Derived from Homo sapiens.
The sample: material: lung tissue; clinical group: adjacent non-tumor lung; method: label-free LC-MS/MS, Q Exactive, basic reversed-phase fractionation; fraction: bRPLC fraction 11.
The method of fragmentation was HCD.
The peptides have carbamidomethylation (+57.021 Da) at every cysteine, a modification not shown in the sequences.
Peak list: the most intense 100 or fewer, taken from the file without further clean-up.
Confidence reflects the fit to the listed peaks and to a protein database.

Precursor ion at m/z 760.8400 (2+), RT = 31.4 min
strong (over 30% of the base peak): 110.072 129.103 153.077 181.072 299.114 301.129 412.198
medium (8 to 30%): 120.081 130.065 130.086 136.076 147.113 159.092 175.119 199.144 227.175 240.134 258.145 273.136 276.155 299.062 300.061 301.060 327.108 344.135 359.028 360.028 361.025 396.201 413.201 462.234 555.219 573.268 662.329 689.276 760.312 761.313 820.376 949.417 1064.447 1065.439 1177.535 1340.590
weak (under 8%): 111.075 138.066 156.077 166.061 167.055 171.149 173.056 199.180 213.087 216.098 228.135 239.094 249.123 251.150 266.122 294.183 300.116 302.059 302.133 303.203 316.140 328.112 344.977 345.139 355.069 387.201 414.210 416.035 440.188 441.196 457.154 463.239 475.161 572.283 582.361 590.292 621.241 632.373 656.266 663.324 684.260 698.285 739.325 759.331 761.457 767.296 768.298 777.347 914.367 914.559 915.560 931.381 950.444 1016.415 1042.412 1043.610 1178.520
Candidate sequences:
- [Carbamyl]-HYLDETEQWEK [very strong]
Modified residues: carbamylation on the N-terminus
Error: +4.9 ppm
Bonds covered: 9 of 10
From protein: Complement C3 (C3, P01024)
Position in protein: 1026-1036
Fragment annotation: y1+ (147.113), y2+ (276.155), y3+ (462.234), y4+ (590.292), y6+ (820.376), y7+ (949.417), y8+ (1064.447), y9+ (1177.535), y10+ (1340.590), b1+ (181.072), b2+ (344.135), b7+ (931.381), y1-H2O+ (129.103), y1-NH3+ (130.086), y2-H2O+ (258.145), y4-H2O+ (572.283), y4-NH3+ (573.268), b8-NH3+ (1042.412), a1+ (153.077), a2+ (316.140), imm(H) (110.072), imm(Y) (136.076), imm(W) (159.092), imm(H) 13C (111.075), b2+ 13C (345.139), y3+ 13C (463.239)